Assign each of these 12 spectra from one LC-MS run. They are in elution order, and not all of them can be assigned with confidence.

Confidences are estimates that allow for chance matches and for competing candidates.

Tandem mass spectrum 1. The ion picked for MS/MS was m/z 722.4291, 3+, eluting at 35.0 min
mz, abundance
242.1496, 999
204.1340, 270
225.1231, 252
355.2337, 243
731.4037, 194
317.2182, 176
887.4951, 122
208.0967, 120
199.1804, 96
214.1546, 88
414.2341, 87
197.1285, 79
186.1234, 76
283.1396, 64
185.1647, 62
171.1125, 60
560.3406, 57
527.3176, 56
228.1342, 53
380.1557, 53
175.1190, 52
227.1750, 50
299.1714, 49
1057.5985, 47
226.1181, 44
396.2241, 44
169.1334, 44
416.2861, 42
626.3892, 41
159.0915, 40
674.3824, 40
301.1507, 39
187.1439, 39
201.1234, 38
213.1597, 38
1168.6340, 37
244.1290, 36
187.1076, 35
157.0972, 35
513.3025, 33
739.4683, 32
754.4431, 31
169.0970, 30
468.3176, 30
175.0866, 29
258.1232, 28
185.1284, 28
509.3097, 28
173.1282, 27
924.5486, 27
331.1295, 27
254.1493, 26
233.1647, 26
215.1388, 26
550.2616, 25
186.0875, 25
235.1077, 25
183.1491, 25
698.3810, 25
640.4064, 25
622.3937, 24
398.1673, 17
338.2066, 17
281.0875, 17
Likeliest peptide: LQIIGN[Deamidated]KLVQGLGVGNGSVIGK
Probability: 60%
Other possibilities: LQIIGNKLVQ[Deamidated]GLGVGNGSVIGK - 20%; LQIIGNKLVQGLGVGNGSVIGK isolated at M+1 - 10%
Precursor neutral mass: 2164.265 Da
Peak annotations (first sequence): internal GV (157.0972), internal IG (171.1125), internal LV-CO (185.1647), internal QG (186.0875), y2-H2O (186.1234), y2-NH3 (187.1076), internal II-CO (199.1804), y2 (204.1340), internal LV (213.1597), a2 (214.1546), b2-NH3 (225.1231), internal II (227.1750), internal VQ (228.1342), b2 (242.1496), internal N[Deamidated]K (244.1290), internal QGL (299.1714), internal GN[Deamidated]K (301.1507), y3 (317.2182), b3-NH3 (338.2066), b3 (355.2337), internal IGN[Deamidated]K (414.2341), y4 (416.2861), b4 (468.3176), y6 (560.3406), y7 (674.3824), y8 (731.4037), y16-H2O++ (754.4431), y10 (887.4951), y12 (1057.5985), y13-NH3 (1168.6340)

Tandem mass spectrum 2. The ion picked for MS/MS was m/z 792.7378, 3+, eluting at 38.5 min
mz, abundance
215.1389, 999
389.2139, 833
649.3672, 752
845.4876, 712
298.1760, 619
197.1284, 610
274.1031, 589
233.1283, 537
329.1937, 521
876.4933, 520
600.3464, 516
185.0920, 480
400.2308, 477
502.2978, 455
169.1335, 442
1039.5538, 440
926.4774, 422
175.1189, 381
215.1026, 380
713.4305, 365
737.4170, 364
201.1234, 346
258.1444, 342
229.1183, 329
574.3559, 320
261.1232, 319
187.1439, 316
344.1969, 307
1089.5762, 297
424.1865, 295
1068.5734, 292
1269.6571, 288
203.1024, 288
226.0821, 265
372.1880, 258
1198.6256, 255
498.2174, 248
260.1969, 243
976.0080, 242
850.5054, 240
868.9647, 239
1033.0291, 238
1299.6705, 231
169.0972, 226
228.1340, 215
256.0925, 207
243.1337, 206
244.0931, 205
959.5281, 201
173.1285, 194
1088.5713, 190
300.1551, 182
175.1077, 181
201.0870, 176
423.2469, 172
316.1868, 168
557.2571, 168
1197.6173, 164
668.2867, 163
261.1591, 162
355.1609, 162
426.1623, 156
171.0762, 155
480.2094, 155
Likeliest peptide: EIN[Deamidated]GTSTITGDVVENPVFINQK
Probability: 90%
Chemical formula: C103H166N26O38; Precursor neutral mass: 2375.192 Da
Peak annotations: a2 (215.1389), b2 (243.1337), internal N[Deamidated]GT-H2O (256.0925), y2-NH3 (258.1444), internal N[Deamidated]GT (274.1031), internal TIT-H2O (298.1760), internal TIT (316.1868), internal PVF (344.1969), y3-NH3 (372.1880), y3 (389.2139), y7++ (423.2469), b5-H2O (498.2174), y4 (502.2978), y5 (649.3672), y7 (845.4876), y8 (959.5281), y9 (1088.5713)

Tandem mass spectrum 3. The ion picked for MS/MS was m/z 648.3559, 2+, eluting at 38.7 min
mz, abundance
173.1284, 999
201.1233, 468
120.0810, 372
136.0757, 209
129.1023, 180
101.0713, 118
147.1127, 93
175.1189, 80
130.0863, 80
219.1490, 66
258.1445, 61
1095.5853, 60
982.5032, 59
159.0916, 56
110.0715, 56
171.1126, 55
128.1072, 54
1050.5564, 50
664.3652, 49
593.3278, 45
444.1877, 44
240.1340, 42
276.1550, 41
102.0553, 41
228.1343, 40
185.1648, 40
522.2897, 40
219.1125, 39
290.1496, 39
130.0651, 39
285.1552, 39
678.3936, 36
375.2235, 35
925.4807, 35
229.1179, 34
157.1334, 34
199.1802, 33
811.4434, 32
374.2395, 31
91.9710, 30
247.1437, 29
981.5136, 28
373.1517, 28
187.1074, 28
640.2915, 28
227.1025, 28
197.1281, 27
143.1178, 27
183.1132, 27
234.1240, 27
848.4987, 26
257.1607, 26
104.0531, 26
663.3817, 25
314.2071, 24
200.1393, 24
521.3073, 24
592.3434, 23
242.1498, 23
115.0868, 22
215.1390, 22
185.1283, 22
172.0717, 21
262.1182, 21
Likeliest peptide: TVLGNFAAFVQ[Deamidated]K
Probability: 95%
Chemical formula: C61H94N14O17; Precursor neutral mass: 1294.697 Da
Peak annotations: immonium F (120.0810), y1-H2O (129.1023), y1-NH3 (130.0863), internal LG-CO (143.1178), y1 (147.1127), internal LG (171.1126), internal GN (172.0717), a2 (173.1284), b2-H2O (183.1132), b2 (201.1233), internal FA (219.1125), internal FV-CO (219.1490), internal VQ[Deamidated] (229.1179), internal NF-CO (234.1240), internal FV (247.1437), y2-H2O (258.1445), internal NF (262.1182), y2 (276.1550), internal LGN (285.1552), internal FAA (290.1496), b3 (314.2071), y3 (375.2235), y4 (522.2897), y5 (593.3278), y6 (664.3652), y8 (925.4807), y9 (982.5032), y10 (1095.5853)

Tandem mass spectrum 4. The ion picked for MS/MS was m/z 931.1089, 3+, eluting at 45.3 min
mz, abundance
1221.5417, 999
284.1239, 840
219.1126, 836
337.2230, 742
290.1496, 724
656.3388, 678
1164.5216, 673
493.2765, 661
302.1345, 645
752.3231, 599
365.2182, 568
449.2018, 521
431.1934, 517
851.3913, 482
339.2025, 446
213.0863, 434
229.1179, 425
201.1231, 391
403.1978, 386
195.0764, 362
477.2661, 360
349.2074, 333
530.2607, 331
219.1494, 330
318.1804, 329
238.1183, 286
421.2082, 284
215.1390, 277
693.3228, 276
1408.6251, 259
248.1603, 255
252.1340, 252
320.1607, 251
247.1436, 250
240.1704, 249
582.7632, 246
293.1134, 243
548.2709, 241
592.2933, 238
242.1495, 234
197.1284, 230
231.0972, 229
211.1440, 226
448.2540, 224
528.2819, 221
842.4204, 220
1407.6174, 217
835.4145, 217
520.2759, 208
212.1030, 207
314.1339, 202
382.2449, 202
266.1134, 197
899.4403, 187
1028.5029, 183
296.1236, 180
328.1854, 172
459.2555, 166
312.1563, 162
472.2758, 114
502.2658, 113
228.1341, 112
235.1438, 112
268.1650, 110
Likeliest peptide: ETAYVYPGPIQYWGPSEVC[Carbamidomethyl]DQTTK isolated at M+2
Probability: 90%
Chemical formula: C126H181N29O41S; Precursor neutral mass: 2790.305 Da (M+2 peak)
Peak annotations: b2-H2O (213.0863), b2 (231.0972), y2 (248.1603), internal PGP (252.1340), internal GPI (268.1650), b3-H2O (284.1239), internal PSE-H2O (296.1236), b3 (302.1345), internal PSE (314.1339), internal PIQ (339.2025), y3 (349.2074), internal PGPI (365.2182), y4-H2O (459.2555), y4 (477.2661), internal PGPIQ (493.2765), internal PIQY (502.2658), y10++ (582.7632), y5 (592.2933), internal PGPIQY (656.3388), y6 (752.3231), y7 (851.3913), y10 (1164.5216), y11 (1221.5417), y12 (1407.6174), y12 M+1 (1408.6251)

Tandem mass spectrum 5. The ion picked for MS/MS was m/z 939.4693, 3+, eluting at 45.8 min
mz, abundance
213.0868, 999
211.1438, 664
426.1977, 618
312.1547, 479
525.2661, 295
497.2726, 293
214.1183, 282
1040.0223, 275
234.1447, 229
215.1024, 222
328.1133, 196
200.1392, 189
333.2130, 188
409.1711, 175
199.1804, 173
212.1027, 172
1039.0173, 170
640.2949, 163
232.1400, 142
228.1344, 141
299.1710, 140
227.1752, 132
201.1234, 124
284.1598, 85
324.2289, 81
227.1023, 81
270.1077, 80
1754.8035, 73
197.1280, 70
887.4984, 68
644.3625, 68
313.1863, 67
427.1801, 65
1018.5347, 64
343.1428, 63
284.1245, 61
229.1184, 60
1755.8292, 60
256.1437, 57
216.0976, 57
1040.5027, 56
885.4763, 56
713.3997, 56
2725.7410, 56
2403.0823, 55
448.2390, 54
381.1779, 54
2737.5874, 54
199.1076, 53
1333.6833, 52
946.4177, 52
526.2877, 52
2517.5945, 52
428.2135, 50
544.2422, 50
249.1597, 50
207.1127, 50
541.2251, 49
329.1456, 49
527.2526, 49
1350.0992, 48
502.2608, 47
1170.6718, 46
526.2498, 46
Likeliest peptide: VDPDVNVPLISDMSSDIMSRPVDVSK isolated at M+1
Probability: 99%
Chemical formula: C119H199N31O43S2; Precursor neutral mass: 2815.386 Da (M+1 peak)
Peak annotations: b2 (215.1024), y2 (234.1447), a3 (284.1598), b3 (312.1547), internal VNV (313.1863), internal PLI (324.2289), internal DPD (328.1133), internal DVN (329.1456), y3 (333.2130), b4-H2O (409.1711), internal PDVN (426.1977), b4 (427.1801), internal DVNV (428.2135), y4 (448.2390), internal PDVNV (525.2661), b5 (526.2498), internal PLISD (526.2877), b5 M+1 (527.2526), b6 (640.2949), y6 (644.3625), y8 (887.4984), y9 (1018.5347), y19++ (1039.0173), y12 (1333.6833)

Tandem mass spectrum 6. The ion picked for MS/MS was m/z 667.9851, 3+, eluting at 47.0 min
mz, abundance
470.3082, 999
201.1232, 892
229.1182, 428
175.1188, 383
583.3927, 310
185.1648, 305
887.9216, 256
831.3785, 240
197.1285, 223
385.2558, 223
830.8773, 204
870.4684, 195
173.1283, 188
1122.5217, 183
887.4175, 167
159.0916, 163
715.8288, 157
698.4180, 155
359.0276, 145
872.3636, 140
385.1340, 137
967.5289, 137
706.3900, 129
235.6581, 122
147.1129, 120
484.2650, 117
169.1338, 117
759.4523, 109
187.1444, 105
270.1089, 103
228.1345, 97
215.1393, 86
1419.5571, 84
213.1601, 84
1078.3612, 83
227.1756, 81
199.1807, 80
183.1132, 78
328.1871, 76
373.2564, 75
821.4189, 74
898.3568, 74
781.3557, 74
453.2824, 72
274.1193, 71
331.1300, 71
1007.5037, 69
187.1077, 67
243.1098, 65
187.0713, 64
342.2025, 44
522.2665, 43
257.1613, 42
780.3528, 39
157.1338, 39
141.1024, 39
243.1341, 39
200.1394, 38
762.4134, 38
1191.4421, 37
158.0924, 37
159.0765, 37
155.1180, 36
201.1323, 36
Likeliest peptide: DLLTEYDYPGDDIPVVR, carrying a sodium ion in place of a proton (+21.982 Da) at an undetermined site
Probability: 90%
Precursor neutral mass: 2000.933 Da
Peak annotations: y1-NH3 (158.0924), internal PV-CO (169.1338), y1 (175.1188), internal LT-CO (187.1444), internal PV (197.1285), internal LL-CO (199.1807), a2 (201.1232), internal LT (215.1393), internal LL (227.1756), b2 (229.1182), y4++ (235.6581), y2-NH3 (257.1613), internal PGD (270.1089), b3 (342.2025), y3 (373.2564), internal PGDD (385.1340), y4-NH3 (453.2824), y4 (470.3082), y9++ (484.2650), y5 (583.3927), y6 (698.4180), y12++ (715.8288), y13++ (780.3528), y14++ (830.8773), y14++ M+1 (831.3785), y8 (870.4684), b7 (872.3636), y15++ (887.4175), y15++ M+1 (887.9216), y9 (967.5289), b12 (1419.5571)

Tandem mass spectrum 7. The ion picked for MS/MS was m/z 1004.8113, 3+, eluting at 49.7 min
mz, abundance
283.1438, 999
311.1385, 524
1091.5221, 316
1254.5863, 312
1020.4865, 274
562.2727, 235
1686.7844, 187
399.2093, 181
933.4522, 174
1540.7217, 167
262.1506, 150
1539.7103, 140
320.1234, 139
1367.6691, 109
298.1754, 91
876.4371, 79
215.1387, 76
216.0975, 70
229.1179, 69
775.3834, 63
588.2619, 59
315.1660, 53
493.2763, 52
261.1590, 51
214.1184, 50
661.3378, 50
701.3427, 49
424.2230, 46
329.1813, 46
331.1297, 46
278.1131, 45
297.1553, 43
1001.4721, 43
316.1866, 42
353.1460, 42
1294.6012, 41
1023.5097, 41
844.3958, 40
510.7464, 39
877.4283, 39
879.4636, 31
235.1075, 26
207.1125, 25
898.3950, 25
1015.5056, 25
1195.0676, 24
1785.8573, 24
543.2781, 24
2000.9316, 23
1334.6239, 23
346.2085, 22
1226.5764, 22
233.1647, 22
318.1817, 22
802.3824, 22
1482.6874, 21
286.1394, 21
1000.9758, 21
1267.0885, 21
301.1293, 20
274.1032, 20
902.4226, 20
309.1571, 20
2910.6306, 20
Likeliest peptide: YFLGGSSADLTNVFGDIYASGTNVYHSR isolated at M+1
Probability: 99%
Chemical formula: C135H195N35O44; Precursor neutral mass: 3011.412 Da (M+1 peak)
Peak annotations: internal YA-CO (207.1125), internal NV (214.1184), internal LT (215.1387), internal TN (216.0975), internal DL (229.1179), internal FL-CO (233.1647), internal YA (235.1075), internal FL (261.1590), y2 (262.1506), internal SAD (274.1032), a2 (283.1438), internal GDI (286.1394), internal TNV-H2O (297.1553), internal YH (301.1293), b2 (311.1385), internal TNV (315.1660), internal FLG (318.1817), internal FGD (320.1234), internal LTN (329.1813), y3 (399.2093), b3 (424.2230), y9++ (510.7464), y4 (562.2727), y5 (661.3378), y6 (775.3834), y7 (876.4371), b9 (898.3950), y8 (933.4522), y18++ (1000.9758), y18++ M+1 (1001.4721), y9 (1020.4865), y10 (1091.5221), b12 (1226.5764), y11 (1254.5863), y25++ (1294.6012), y12 (1367.6691), y13 (1482.6874), y14 (1539.7103), y14 M+1 (1540.7217), y15 (1686.7844), y16 (1785.8573), y18 (2000.9316)

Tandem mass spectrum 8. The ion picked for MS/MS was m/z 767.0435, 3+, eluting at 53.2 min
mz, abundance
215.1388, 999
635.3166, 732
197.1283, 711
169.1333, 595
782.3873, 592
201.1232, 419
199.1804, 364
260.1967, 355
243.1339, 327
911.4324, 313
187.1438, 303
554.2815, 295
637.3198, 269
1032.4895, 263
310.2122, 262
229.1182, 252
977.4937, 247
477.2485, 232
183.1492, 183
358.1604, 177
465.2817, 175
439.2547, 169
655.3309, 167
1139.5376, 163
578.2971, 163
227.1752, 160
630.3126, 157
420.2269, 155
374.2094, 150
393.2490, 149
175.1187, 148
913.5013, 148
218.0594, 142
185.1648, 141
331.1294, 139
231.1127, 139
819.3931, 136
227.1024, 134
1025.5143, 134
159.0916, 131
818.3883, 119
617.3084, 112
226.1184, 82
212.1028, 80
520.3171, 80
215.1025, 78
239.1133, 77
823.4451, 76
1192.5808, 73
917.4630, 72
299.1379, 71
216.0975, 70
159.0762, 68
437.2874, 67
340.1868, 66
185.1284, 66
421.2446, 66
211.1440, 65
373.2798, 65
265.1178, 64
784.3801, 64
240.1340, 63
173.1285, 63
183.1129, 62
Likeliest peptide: EIPVIEDTYVDIEFGTGC[Carbamidomethyl]LK isolated at M+1
Probability: 99%
Chemical formula: C103H160N22O35S; Precursor neutral mass: 2298.109 Da (M+1 peak)
Peak annotations: a2 (215.1388), internal GTG (216.0975), b2 (243.1339), y2 (260.1967), internal IPV (310.2122), b3 (340.1868), internal IED (358.1604), y3 (420.2269), b4-H2O (421.2446), b4 (439.2547), y4 (477.2485), internal PVIED (554.2815), y5 (578.2971), y6-H2O (617.3084), y6 (635.3166), internal PVIEDT (655.3309), y7 (782.3873), y8 (911.4324), y10 (1139.5376)

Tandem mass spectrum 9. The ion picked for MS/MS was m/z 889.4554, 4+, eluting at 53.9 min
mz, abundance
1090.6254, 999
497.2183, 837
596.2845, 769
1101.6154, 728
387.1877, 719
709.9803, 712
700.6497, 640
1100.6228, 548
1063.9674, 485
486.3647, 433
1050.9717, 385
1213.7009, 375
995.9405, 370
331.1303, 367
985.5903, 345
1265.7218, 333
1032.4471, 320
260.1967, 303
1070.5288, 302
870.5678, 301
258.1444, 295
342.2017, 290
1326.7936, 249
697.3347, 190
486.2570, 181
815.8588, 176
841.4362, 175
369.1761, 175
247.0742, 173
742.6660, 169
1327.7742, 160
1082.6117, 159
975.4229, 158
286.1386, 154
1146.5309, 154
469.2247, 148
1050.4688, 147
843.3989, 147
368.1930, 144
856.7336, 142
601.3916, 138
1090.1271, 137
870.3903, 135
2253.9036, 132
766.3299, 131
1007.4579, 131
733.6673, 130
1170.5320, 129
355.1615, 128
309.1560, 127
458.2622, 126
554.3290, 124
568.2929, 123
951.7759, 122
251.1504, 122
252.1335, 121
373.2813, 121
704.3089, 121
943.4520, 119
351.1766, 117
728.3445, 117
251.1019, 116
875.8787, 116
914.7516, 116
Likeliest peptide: DMIHVTYDGLYDDTHVGGHVLIDDGLVDLLIK isolated at M+3
Probability: 99%
Chemical formula: C159H247N39O51S; Precursor neutral mass: 3553.792 Da (M+3 peak)
Peak annotations: b2 (247.0742), y2 (260.1967), internal DGL (286.1386), internal LID (342.2017), internal HVGG (351.1766), y3 (373.2813), a4 (469.2247), y4 (486.3647), b4 (497.2183), a5 (568.2929), b5 (596.2845), y5 (601.3916), b6 (697.3347), b20+++ (742.6660), y8 (870.5678), b8 (975.4229), y9 (985.5903), b9 (1032.4471), b19++ (1063.9674), y10-H2O (1082.6117), y10 (1100.6228), y11 (1213.7009), y12 (1326.7936)

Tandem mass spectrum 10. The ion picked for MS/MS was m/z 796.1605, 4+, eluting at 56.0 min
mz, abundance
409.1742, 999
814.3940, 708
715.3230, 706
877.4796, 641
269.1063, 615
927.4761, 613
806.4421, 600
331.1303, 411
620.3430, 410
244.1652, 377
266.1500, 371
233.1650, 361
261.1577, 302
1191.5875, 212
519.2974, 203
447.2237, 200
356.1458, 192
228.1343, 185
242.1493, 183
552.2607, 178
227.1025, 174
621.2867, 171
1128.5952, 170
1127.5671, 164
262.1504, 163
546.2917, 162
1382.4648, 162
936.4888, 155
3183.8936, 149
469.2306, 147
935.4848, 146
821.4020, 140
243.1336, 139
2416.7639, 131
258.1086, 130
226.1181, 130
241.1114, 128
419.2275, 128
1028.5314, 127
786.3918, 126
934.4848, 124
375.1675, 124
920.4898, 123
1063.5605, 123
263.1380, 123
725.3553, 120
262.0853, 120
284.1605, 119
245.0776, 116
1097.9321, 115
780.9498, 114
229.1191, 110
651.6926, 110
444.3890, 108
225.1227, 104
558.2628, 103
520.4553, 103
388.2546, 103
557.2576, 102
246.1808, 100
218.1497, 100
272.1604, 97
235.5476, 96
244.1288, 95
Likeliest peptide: HMPSVYVLPPAPEELSLQEWASVTC[Carbamidomethyl]LVK isolated at M+1
Probability: 90%
Chemical formula: C145H226N34O42S2; Precursor neutral mass: 3180.613 Da (M+1 peak)
Peak annotations: b4++ (227.1025), a2 (241.1114), y2 (246.1808), internal PPA (266.1500), b2 (269.1063), internal PSV (284.1605), internal PEE (356.1458), internal TC[Carbamidomethyl]L (375.1675), internal PSVY (447.2237), internal PEEL (469.2306), y4 (519.2974), internal PSVYV (546.2917), b5 (552.2607), y5 (620.3430), internal PPAPEE (621.2867), b6 (715.3230), a7 (786.3918), y7 (806.4421), b7 (814.3940), y8 (877.4796), b8 (927.4761), y9 (1063.5605), y20++ (1127.5671)

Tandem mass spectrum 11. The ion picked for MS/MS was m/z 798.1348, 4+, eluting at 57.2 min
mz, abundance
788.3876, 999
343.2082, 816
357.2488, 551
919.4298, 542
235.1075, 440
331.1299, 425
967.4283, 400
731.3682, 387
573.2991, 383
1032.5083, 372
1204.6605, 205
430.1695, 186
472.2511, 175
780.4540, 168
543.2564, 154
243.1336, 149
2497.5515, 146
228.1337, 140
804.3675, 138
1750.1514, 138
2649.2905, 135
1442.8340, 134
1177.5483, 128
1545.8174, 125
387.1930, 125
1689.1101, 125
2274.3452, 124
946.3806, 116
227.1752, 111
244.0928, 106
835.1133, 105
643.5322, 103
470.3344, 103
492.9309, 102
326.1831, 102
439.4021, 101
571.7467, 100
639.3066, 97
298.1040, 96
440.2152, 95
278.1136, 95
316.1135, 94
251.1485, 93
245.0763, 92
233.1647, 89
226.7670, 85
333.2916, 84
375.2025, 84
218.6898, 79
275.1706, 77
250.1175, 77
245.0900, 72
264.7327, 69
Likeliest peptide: EYHLFNYYGAEDAENIIILMGSATEPAR isolated at M+2
Probability: 85%
Chemical formula: C143H211N35O46S; Precursor neutral mass: 3188.510 Da (M+2 peak)
Peak annotations: internal II (227.1752), internal NI (228.1337), internal EN (244.0928), internal ED (245.0763), internal NY-CO (250.1175), internal HL (251.1485), internal NY (278.1136), internal AED-H2O (298.1040), internal AED (316.1135), y3-NH3 (326.1831), y3 (343.2082), internal LFN (375.2025), b3 (430.1695), y4 (472.2511), b4 (543.2564), y5 (573.2991), y7 (731.3682), y8 (788.3876), b6 (804.3675), y9 (919.4298), b7 (967.4283), y10 (1032.5083)

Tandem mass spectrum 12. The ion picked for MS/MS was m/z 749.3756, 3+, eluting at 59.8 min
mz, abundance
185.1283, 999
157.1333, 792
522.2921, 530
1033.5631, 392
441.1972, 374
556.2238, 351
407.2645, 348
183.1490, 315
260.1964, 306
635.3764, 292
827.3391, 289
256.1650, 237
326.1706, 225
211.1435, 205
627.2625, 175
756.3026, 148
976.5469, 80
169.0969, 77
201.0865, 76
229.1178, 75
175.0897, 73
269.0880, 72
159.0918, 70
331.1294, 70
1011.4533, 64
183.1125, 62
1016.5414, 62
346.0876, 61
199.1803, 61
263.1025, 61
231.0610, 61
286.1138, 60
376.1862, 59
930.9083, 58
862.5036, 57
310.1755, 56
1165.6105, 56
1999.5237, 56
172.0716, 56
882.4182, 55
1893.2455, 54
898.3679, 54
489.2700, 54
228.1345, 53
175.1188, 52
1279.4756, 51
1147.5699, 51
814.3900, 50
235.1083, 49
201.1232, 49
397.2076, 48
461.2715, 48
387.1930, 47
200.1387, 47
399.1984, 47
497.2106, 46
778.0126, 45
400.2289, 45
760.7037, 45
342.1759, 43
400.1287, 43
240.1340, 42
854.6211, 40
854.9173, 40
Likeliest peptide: none found
Precursor neutral mass: 2245.105 Da

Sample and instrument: For digestion, trypsin was used. Acquisition details: instrument Q Exactive, fragmentation HCD.